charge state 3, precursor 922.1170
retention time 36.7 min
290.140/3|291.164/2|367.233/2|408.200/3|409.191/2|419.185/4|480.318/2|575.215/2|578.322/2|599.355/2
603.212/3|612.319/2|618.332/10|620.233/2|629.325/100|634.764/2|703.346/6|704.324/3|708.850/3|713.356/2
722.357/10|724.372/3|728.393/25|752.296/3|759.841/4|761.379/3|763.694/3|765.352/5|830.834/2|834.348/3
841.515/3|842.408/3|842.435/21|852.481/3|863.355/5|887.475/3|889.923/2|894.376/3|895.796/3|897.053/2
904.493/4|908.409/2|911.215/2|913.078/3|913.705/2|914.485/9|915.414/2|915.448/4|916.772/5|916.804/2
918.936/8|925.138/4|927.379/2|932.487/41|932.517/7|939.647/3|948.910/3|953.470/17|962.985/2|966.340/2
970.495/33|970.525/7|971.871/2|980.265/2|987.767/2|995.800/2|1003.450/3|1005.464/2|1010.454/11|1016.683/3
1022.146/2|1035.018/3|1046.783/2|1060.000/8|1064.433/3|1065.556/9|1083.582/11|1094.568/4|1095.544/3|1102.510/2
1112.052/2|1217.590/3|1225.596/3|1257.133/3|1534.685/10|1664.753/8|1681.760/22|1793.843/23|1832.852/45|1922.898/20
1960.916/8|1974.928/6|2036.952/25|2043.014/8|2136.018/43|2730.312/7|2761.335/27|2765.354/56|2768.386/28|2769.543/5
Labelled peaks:
419.19  y3 +EDR
629.33  y5 +PL
728.39  y6 +V
842.44  y7 +N
970.50  y8 +Q
1083.58  y9 +I
1832.85  y15
2043.01  y17 +PI
1095.54  y18(2+) +F
1225.60  y20(2+) +PY
722.36  b5
932.49  b7 +PI
1534.69  b12
1681.76  b13 +F
1922.90  b15 +IQ
2036.95  b16 +N
2136.02  b17 +V
953.47  y8-NH3
1065.56  y9-H2O
908.41  y15-NH3(2+)
914.49  b7-H2O
915.45  b7-NH3
1664.75  b13-NH3
1010.45  b16-NH3(2+)
1060.00  b17-NH3(2+)
904.49  a7
603.21  internal PEDC[Carbamidomethyl]T
618.33  internal PYFPI
Putative IDs:
- [Carbamidomethyl]-EKPYFPIPEDC[Carbamidomethyl]TFIQNVPLEDR, probability 0.45
- EK[Carbamidomethyl]PYFPIPEDC[Carbamidomethyl]TFIQNVPLEDR, probability 0.20
- E[Carbamidomethyl]KPYFPIPEDC[Carbamidomethyl]TFIQNVPLEDR, probability 0.10
Measured neutral mass: 2763.329 Da

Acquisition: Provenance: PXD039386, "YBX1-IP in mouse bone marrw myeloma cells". In terms of species, the sample is from Mus musculus. The sample: material: bone marrow myeloma cells; treatment: immunoprecipitation with anti-YBX1 antibody; extract: YBX1 immunoprecipitate, in-gel trypsin digest. The protein sample was treated with trypsin for digestion. Instrument = Q Exactive HF; fragmentation = CID.